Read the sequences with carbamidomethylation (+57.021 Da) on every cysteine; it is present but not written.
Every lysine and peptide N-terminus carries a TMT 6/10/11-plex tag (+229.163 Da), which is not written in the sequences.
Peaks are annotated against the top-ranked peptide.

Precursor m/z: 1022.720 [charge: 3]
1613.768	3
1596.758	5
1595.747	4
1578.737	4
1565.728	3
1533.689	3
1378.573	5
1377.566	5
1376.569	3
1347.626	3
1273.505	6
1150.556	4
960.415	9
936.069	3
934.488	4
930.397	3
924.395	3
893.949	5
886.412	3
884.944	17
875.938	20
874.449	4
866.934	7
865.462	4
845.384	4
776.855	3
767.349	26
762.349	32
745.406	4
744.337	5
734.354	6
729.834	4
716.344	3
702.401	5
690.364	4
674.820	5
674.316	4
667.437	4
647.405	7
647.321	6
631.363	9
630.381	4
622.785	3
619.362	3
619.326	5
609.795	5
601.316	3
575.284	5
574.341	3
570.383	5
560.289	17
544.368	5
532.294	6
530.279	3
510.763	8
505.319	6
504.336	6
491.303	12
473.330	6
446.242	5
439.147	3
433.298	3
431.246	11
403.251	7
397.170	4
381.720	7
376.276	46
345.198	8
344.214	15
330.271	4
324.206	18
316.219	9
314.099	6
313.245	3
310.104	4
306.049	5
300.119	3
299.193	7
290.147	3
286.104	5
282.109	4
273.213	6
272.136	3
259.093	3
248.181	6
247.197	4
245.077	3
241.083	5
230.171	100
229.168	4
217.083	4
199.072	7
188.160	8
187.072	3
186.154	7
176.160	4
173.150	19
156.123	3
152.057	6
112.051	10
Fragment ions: {"230.171": "tag ion", "376.276": "y1", "762.349": "b5", "767.349": "y11-H3PO4^2", "324.206": "y3^2", "560.289": "b3", "344.214": "b1", "491.303": "y2", "431.246": "b2", "316.219": "a1", "960.415": "b7-CH4SO", "510.763": "y6^2", "647.405": "y3", "381.720": "y4^2", "403.251": "a2", "647.321": "b4", "532.294": "a3", "734.354": "a5", "609.795": "y8-H3PO4^2", "619.326": "a4", "744.337": "b5-H2O", "575.284": "y7^2", "446.242": "y5^2", "674.820": "y9-H3PO4^2 13C", "674.316": "y9-H3PO4^2", "845.384": "b6-CH4SO", "745.406": "y4-NH3", "630.381": "y3-NH3", "874.449": "y5-NH3", "1533.689": "y11-H3PO4", "1347.626": "y9-H3PO4"}
Best candidate: NSESDM[+15.9949]DS[+79.9663]EDGEES[+79.9663]EEEDRDK, 99%
Theoretical neutral mass: 3065.1259 Da | Bond coverage: 12 of 20 | Protein match: Myb-binding protein 1A (Mybbp1a, Q7TPV4) | Protein positions: 729-749 | Neutral mass: 3065.138 Da | Order taken from the database: M6-S14

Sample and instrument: organism=Mus musculus. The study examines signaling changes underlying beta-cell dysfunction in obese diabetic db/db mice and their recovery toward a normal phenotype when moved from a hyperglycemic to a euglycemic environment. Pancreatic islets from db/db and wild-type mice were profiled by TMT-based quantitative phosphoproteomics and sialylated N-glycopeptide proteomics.